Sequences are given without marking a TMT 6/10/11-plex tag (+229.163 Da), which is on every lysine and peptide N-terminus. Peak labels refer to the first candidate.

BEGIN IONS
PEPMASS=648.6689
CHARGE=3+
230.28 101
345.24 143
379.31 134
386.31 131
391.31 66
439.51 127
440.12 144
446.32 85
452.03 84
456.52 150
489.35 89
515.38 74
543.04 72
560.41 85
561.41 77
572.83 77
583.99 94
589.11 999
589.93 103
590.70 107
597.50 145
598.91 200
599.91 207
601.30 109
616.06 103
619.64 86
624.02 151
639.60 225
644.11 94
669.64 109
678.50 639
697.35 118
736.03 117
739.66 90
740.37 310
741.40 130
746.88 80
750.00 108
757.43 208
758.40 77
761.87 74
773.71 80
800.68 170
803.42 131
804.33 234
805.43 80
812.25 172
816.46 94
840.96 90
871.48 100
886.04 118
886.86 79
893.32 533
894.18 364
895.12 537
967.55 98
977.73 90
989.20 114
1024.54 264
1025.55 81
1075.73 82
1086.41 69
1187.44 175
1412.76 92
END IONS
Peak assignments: 757.43 = y(4), 379.31 = y(4)^2, 977.73 = y(6), 489.35 = y(6)^2, 678.50 = y(9)^2, 736.03 = y(10)^2, 800.68 = y(11)^2, 345.24 = b(1), 589.11 = b(3), 804.33 = b(5), 967.55 = b(6), 1024.54 = b(7), 1187.44 = b(8), 1412.76 = b(10), 515.38 = y(2)-NH3, 740.37 = y(4)-NH3, 446.32 = a(2), 589.93 = b(3) isotope, 741.40 = y(4)-NH3 isotope, 758.40 = y(4) isotope, 805.43 = b(5) isotope, 1025.55 = b(7) isotope
Suggested sequence: DEDTNYGYPQKR, confident
Mods: only the fixed ones; Precursor mass error: +3.0 ppm; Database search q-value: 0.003; Source protein: Small ribosomal subunit protein RACK1 (Rack1, O18640); Residues: 48-59; Measured neutral mass: 1942.985 Da; Order taken from the database: T4-N5, P9-Q10, K11-R12

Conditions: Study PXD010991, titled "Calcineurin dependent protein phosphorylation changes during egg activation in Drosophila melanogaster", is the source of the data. Sampled organism(s): Drosophila melanogaster. Experimental condition: material: mature oocytes and activated unfertilized eggs (mixed in TMT set); extract: global proteome (high-pH reversed-phase fractions combined); mixed conditions: control and calcineurin-perturbed germline, oocyte and activated egg. Digestion protease: trypsin. Spectrometer: Orbitrap Fusion. Fragment masses are of low resolution, good to about 0.5 m/z.